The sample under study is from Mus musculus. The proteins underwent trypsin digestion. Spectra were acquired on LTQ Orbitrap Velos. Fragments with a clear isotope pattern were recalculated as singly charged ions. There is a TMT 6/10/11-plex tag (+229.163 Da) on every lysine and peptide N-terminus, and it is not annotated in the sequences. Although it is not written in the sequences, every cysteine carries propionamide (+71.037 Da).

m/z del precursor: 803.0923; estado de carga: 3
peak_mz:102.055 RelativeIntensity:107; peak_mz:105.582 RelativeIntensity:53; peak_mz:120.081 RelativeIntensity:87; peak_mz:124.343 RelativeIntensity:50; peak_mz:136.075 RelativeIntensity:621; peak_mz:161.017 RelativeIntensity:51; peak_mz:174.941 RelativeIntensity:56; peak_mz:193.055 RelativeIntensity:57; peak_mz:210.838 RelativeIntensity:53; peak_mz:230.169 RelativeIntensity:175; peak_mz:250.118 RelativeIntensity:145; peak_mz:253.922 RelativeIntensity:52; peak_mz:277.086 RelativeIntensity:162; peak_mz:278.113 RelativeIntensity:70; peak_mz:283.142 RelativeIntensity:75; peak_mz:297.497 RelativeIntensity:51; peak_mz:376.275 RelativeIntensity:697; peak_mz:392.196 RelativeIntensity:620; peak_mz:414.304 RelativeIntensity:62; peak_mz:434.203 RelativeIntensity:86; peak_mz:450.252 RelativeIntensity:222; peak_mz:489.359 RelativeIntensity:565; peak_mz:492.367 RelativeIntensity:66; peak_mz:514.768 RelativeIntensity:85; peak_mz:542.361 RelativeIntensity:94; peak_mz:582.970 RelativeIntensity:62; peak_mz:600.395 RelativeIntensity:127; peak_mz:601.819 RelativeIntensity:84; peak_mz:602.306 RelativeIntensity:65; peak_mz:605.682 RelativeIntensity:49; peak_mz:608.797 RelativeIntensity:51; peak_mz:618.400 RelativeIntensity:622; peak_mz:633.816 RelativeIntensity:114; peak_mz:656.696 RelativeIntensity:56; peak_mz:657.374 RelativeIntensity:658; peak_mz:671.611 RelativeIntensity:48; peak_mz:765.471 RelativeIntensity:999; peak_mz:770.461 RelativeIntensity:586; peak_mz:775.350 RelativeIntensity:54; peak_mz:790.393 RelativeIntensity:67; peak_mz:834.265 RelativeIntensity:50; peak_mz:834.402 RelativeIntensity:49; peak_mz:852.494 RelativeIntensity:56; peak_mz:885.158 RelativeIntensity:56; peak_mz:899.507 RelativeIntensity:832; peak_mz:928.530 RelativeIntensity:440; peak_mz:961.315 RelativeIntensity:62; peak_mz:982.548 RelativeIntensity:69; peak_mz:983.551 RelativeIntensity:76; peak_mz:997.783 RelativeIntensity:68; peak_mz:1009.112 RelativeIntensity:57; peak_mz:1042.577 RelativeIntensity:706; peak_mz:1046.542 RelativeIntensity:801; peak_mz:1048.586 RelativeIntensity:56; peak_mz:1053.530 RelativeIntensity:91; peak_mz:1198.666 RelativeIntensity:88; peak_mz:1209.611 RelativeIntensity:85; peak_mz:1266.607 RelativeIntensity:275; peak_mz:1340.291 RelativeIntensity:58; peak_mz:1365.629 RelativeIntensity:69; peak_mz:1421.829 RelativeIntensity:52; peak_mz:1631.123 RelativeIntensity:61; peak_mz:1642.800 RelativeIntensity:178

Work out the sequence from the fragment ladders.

Since the precursor at m/z 803.0923 has charge 3+, its neutral mass is 2406.255 Da.

The y series is read from the C-terminus and starts from water plus a proton (19.018):
y1 376.275: +357.257 = K(+229.16)
y2 489.359: +113.084 = L/I
y3 618.400: +129.041 = E
y4 765.471: +147.071 = F
y5 928.530: +163.059 = Y
y6 1042.577: +114.047 = N
y(n) 1198.666: +156.089 = a gap that fits R, or G + V (order open)
Gap between the last y ion and the whole peptide (MH+): 1208.60 = a gap (residues unknown)

The b ladder begins at 1.007 (a proton) and is read from the N-terminus:
b(n) 657.374: +656.367 = a gap (residues unknown)
b(n) 770.461: +113.087 = L/I
b(n) 899.507: +129.046 = E
b(n) 1046.542: +147.035 = M(+15.99)
b(n) 1209.611: +163.069 = Y
b(n) 1642.800: +433.189 = a gap (residues unknown)

Sequence with mass gaps: {656.367}LEM[+15.9949]Y{156.089}NYFELK. Each L may be isoleucine.

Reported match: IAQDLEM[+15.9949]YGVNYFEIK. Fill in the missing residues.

- [+229.1629]-IAQD: calculated 656.370, observed 656.367
- GV: calculated 156.090, observed 156.089
The whole peptide comes to 2406.255 Da, against 2406.255 measured.

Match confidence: secure
Peaks accounted for: 765.471 y4, 899.507 b6, 1046.542 b7, 1042.577 y6, 376.275 y1, 657.374 b4, 618.400 y3, 136.075 Y immonium, 770.461 b5, 489.359 y2, 928.530 y5, 1266.607 b9, 1642.800 b12, 230.169 intact tag, 277.086 internal EM[+15.9949], 250.118 internal NY-CO, 600.395 y3-H2O, 102.055 E immonium, 1198.666 y8, 120.081 F immonium, 434.203 internal YGVN, 1209.611 b8, 278.113 internal NY